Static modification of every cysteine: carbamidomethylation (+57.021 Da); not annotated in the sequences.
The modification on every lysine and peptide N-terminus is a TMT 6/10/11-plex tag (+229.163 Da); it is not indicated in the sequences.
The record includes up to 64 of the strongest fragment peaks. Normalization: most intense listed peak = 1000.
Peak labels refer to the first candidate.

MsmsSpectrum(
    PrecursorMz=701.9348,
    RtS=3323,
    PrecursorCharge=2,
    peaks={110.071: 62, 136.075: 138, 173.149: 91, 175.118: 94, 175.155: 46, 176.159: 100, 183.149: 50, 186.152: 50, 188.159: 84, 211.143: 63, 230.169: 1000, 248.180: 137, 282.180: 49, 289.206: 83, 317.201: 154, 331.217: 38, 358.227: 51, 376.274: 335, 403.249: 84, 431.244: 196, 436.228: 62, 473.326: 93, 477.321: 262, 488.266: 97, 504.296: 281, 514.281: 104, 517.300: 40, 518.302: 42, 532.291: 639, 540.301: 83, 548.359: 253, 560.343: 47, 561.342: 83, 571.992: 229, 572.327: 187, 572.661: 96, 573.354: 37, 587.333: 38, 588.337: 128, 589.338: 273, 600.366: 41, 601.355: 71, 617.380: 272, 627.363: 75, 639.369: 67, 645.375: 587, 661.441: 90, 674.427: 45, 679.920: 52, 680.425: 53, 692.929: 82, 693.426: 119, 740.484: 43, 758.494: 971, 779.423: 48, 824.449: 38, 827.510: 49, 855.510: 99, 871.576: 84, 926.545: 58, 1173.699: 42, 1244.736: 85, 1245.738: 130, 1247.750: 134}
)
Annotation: 376.27 y1 +K, 477.32 y2 +T, 548.36 y3 +A, 661.44 y4 +L, 758.49 y5 +P, 871.58 y6 +L, 317.20 b1 +S, 431.24 b2 +N, 532.29 b3 +T, 645.38 b4 +L, 855.51 b6 +PL, 926.55 b7 +A, 740.48 y5-H2O, 514.28 b3-H2O, 627.36 b4-H2O, 289.21 a1, 403.25 a2, 504.30 a3, 617.38 a4, 827.51 a6, 692.93 prec-H2O^2, 693.43 prec-NH3^2, 183.15 int LP-CO, 211.14 int LP, 282.18 int PLA, 230.17 cleaved tag
Top candidate: SNTLPLATK (high, 99%)
Mods: only the fixed ones
Elemental formula: C57[13C]8H113N13[15N]2O18
Theoretical neutral mass: 1401.8597 Da
Protein: Periodic tryptophan protein 2 homolog (Pwp2, Q8BU03)
Location: 47-55
Species: Mus musculus
Measured neutral mass: 1401.855 Da
Residues whose order the peaks leave open: none

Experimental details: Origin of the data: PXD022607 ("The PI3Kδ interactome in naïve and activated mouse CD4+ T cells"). The sample was sourced from Mus musculus. Recorded for this sample: material: CD4+ T cell blasts; extract: streptavidin affinity purification; mixed: p110δ-AviTag vs control pull-down, unstimulated vs TCR-stimulated. Digestion was done with trypsin. Fragment spectra were generated by HCD and measured on Q Exactive Plus.